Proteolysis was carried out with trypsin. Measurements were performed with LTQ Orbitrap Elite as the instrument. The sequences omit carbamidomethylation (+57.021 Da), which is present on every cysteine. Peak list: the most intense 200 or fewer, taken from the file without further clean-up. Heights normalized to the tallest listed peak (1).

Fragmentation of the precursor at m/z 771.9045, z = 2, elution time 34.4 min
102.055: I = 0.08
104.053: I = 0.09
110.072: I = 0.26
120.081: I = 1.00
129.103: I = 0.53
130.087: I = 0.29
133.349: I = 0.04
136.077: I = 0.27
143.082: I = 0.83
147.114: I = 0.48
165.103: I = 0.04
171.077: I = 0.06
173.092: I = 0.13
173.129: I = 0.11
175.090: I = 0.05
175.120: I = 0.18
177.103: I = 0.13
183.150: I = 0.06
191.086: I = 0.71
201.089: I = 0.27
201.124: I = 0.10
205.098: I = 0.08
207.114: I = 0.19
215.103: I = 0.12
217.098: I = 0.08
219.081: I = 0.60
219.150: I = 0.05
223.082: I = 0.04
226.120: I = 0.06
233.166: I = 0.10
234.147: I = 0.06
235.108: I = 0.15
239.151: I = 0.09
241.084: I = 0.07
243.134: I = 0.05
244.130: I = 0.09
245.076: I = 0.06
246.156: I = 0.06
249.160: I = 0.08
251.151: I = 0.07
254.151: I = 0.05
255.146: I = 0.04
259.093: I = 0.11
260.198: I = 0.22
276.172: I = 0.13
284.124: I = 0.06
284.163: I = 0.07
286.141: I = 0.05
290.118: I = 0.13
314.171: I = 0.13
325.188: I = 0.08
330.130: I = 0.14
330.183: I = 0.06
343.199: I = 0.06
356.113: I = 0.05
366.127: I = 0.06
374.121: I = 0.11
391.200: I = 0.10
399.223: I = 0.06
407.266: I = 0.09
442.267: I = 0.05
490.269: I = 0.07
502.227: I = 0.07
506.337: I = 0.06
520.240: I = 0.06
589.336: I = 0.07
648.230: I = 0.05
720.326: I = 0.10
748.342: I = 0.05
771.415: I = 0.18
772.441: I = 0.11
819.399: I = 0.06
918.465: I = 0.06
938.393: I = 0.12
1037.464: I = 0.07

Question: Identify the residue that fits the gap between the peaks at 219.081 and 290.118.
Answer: The residue matching the gap of 71.037 is alanine (A), residue mass 71.037.

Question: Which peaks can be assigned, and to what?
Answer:
m/z 147.11: y1 +K
m/z 260.20: y2 +L
m/z 407.27: y3 +F
m/z 506.34: y4 +V
m/z 219.08: b2 +SM
m/z 290.12: b3 +A
m/z 938.39: b8
m/z 1037.46: b9 +V
m/z 129.10: y1-H2O
m/z 130.09: y1-NH3
m/z 191.09: a2
m/z 314.17: int DVV
m/z 330.13: int AEE
m/z 343.20: int KDV
m/z 391.20: int FKD
m/z 442.27: int KDVV
m/z 490.27: int FKDV
m/z 520.24: int EFKD
m/z 102.06: immonium E
m/z 104.05: immonium M
m/z 120.08: immonium F

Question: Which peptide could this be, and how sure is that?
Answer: SMAEEFKDVVFLK, 99%

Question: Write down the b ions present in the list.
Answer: b2, b3, b8 and b9.

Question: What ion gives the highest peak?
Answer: m/z 120.081 corresponds to immonium F, i.e. the immonium ion of phenylalanine.